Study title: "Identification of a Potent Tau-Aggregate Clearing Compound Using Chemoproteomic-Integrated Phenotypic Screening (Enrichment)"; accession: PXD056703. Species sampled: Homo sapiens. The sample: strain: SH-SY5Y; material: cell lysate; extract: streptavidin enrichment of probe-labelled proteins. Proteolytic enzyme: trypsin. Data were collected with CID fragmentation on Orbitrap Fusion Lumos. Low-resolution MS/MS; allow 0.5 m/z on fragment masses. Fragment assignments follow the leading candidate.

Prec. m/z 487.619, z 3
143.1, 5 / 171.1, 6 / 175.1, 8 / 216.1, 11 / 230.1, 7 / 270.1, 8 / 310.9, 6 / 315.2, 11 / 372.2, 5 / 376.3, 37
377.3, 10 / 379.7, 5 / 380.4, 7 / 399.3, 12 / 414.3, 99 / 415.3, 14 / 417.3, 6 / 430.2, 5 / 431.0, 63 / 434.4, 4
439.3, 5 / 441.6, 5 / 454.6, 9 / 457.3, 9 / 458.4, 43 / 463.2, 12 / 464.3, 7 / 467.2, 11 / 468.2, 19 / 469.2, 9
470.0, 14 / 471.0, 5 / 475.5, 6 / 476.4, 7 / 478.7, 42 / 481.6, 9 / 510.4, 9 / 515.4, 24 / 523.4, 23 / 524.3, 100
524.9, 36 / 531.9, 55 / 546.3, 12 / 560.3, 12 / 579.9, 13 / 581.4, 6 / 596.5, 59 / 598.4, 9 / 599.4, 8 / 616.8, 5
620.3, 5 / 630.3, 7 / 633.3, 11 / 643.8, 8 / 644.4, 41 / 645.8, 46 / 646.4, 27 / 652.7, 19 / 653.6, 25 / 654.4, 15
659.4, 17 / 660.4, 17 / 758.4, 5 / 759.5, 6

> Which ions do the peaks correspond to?
143.1,a2
171.1,b2
175.1,y1
270.1,b3
399.3,b4
414.3,y4
415.3,y4+i
431.0,y10^3
458.4,y7^2
481.6,prec-H2O^3
515.4,b8-H2O^2
524.3,b8^2
531.9,y8^2
546.3,b5
596.5,y9^2
633.3,b6
643.8,b11^2
645.8,y10^2

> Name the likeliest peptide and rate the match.
GIVEFSGK[+229.1629]PAAR
Posterior probability: 0.99
Competing matches: n/a

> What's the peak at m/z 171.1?
mz=171.1; ion=b2; description=the first 2 residues (GI), charge 1+

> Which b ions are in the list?
b2, b3, b4, b5, b6, b8 and b11.

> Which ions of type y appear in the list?
y1, y4, y7, y8, y9 and y10.